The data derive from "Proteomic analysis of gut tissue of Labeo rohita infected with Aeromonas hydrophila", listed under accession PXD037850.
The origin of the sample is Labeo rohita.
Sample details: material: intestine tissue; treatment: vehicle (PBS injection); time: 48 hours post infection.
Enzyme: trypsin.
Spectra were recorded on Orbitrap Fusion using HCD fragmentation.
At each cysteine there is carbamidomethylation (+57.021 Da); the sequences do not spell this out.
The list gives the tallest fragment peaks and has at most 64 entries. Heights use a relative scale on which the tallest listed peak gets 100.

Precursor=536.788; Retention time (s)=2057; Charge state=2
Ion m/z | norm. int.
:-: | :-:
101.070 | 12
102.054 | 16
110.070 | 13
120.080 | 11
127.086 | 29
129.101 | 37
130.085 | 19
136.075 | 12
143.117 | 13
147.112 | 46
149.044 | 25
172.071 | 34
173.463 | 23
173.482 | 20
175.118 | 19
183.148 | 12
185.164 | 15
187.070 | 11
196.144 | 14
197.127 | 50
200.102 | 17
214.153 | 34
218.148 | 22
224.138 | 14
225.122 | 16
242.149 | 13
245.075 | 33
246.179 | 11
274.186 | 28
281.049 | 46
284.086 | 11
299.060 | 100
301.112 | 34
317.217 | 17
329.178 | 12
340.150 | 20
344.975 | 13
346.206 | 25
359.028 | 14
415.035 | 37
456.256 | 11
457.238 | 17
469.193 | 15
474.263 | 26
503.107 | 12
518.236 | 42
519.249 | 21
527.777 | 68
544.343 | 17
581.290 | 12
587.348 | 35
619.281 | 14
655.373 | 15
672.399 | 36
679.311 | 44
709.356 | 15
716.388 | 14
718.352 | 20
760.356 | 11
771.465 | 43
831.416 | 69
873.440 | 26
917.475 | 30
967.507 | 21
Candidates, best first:
1. QLDELQQAK, 0.99
Molecular formula: C45H77N13O17; Calculated monoisotopic mass: 1071.5560 Da; Matched intensity: 35%; Bonds covered: 7 of 8; Observed mass: 1071.561 Da
Interpreted peaks: 147.112 (y1), 218.148 (y2), 346.206 (y3), 474.263 (y4), 587.348 (y5), 716.388 (y6), 831.416 (y7), 242.149 (b2), 129.101 (y1-18), 130.085 (y1-17), 456.256 (y4-18), 457.238 (y4-17), 224.138 (b2-18), 225.122 (b2-17), 340.150 (b3-17), 469.193 (b4-17), 581.290 (b5-18), 101.070 (a1), 214.153 (a2), 329.178 (a3), 527.777 (parent-18^2), 102.054 (immonium E)